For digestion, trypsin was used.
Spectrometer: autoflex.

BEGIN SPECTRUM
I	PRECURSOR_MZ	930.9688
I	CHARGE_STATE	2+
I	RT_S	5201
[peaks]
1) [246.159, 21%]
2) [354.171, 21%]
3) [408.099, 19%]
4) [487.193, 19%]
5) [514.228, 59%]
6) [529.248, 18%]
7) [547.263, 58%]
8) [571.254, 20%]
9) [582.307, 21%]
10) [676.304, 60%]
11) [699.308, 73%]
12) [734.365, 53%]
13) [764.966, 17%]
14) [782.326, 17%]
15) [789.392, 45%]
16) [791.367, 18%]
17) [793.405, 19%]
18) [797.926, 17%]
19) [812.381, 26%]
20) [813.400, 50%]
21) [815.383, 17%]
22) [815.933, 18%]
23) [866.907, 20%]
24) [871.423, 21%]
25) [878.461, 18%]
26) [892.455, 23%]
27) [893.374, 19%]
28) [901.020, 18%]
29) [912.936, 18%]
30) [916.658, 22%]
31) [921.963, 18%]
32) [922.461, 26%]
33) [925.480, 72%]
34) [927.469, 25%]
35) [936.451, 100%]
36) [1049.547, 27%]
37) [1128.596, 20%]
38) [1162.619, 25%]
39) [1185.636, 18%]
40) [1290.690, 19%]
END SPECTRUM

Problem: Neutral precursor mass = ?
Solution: The m/z less the proton mass (1.00728), all multiplied by 2, is 1859.923 Da.

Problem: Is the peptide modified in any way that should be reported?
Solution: No, there is none to report.

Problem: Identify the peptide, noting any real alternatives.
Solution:
1. PMGDLGQLLFLEWDAR (0.99)

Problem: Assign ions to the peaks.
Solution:
| m/z | ion |
|---|---|
| 936.451 | y7 |
| 699.308 | b7 |
| 925.480 | b9 |
| 676.304 | y5 |
| 514.228 | b5 |
| 547.263 | y4 |
| 789.392 | y6 |
| 1049.547 | y8 |
| 922.461 | p-NH3++ |
| 812.381 | b8 |
| 1162.619 | y9 |
| 246.159 | y2 |
| 571.254 | b6 |
| 1290.690 | y10 |
| 529.248 | y4-H2O |
| 921.963 | p-H2O++ |
| 1185.636 | b11 |

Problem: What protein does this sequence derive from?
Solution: NADH dehydrogenase [ubiquinone] 1 alpha subcomplex subunit 9, mitochondrial (NDUFA9, Q16795), residues 96 to 111.